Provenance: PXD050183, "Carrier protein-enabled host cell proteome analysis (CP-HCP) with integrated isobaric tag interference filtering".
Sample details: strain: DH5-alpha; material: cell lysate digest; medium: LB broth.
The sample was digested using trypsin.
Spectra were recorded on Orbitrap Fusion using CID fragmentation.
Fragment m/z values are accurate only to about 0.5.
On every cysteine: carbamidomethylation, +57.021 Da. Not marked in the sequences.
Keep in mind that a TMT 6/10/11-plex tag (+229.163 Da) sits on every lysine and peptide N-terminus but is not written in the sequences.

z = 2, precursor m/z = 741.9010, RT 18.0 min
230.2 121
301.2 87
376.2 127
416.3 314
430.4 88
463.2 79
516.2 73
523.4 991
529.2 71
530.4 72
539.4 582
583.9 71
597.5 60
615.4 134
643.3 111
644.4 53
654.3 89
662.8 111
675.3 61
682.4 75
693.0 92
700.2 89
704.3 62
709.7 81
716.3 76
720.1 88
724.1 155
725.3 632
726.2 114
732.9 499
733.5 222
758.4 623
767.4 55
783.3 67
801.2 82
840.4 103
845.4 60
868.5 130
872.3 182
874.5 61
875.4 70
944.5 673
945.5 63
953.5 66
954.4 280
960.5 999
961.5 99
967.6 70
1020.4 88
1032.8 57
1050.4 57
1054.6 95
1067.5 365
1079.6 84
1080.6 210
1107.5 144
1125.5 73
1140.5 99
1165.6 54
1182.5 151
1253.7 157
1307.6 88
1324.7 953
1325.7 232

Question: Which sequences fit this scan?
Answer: ADNLDSDFK
Confidence: high
Other possibilities: nothing close

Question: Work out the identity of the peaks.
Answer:
376.2  y1
523.4  y2
725.3  y4
840.4  y5
953.5  y6
1067.5  y7
1182.5  y8
301.2  b1
416.3  b2
530.4  b3
643.3  b4
758.4  b5
845.4  b6
960.5  b7
1107.5  b8
1050.4  y7-NH3
1165.6  y8-NH3
615.4  a4
732.9  precursor-H2O++
644.4  b4 M+1
726.2  y4 M+1
961.5  b7 M+1